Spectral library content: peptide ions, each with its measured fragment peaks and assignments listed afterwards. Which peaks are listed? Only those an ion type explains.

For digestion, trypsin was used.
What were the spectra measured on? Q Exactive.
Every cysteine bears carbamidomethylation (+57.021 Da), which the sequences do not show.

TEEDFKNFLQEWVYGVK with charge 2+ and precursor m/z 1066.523
	147.111   276 [y1]
	159.092   411 [W immonium]
	203.103   297 [a2]
	231.098   403 [b2]
	242.151   47 [internal LQ]
	246.181   81 [y2]
	258.108   61 [internal QE]
	262.119   85 [internal NF]
	276.171   126 [internal FK]
	303.204   413 [y3]
	360.141   103 [b3]
	375.205   128 [internal NFL]
	466.266   1000 [y4]
	475.169   387 [b4]
	565.335   227 [y5]
	604.221   107 [b5-H2O]
	751.415   255 [y6]
	880.457   182 [y7]
	991.496   135 [y8-NH3]
	1008.518   509 [y8]
	1121.597   605 [y9]
	1268.670   407 [y10]
	1381.630   147 [b11]
	1382.722   795 [y11]
Assignment confidence: 0.99

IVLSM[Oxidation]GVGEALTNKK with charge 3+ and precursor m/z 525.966
	129.103   878 [y1-H2O]
	130.087   195 [y1-NH3]
	147.113   345 [y1]
	185.165   908 [a2]
	213.160   300 [b2]
	292.096   125 [internal SM[Oxidation]G]
	343.162   123 [internal GVGE]
	389.250   115 [y3]
	490.299   216 [y4]
	674.420   226 [y6]
	860.485   1000 [y8]
	1016.574   579 [y10]
Assignment confidence: 0.99

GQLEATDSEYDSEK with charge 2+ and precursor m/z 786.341
	101.072   35 [Q immonium]
	147.113   70 [y1]
	169.061   442 [b2-NH3]
	186.088   1000 [b2]
	215.139   205 [internal LE-CO]
	217.082   47 [internal TD]
	243.135   97 [internal LE]
	299.171   80 [b3]
	363.188   220 [y3]
	478.214   103 [y4]
	641.279   178 [y5]
	857.348   164 [y7]
	972.370   113 [y8]
	1073.416   122 [y9]
	1144.451   191 [y10]
	1273.500   204 [y11]
	1386.571   87 [y12]
Assignment confidence: 0.99

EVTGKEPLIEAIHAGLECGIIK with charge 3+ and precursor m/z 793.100
	186.124   137 [internal GK]
	201.124   257 [a2]
	211.145   75 [internal PL]
	229.119   146 [b2]
	260.197   144 [y2]
	287.172   114 [internal TGK]
	300.156   236 [internal GLE]
	312.156   35 [b3-H2O]
	371.193   442 [b7 2+]
	416.215   150 [internal TGKE]
	430.304   38 [y4]
	453.274   64 [internal EPLI]
	484.278   149 [b9 2+]
	524.310   72 [internal PLIEA]
	590.335   62 [y5]
	626.314   179 [b6-H2O]
	637.394   64 [internal PLIEAI]
	644.326   174 [b6]
	787.429   36 [prec-NH3 3+]
	836.455   61 [b8-H2O]
	854.465   112 [b8]
	889.485   597 [y8]
	923.004   84 [y17-H2O 2+]
	923.492   70 [y17-NH3 2+]
	960.520   627 [y9]
	967.554   54 [b9]
	1097.579   1000 [y10]
	1167.632   140 [b11]
	1210.670   127 [y11]
	1280.729   36 [b12]
	1281.716   126 [y12]
	1410.746   174 [y13]
	1733.960   528 [y16]
	1863.016   232 [y17]
Assignment confidence: 0.99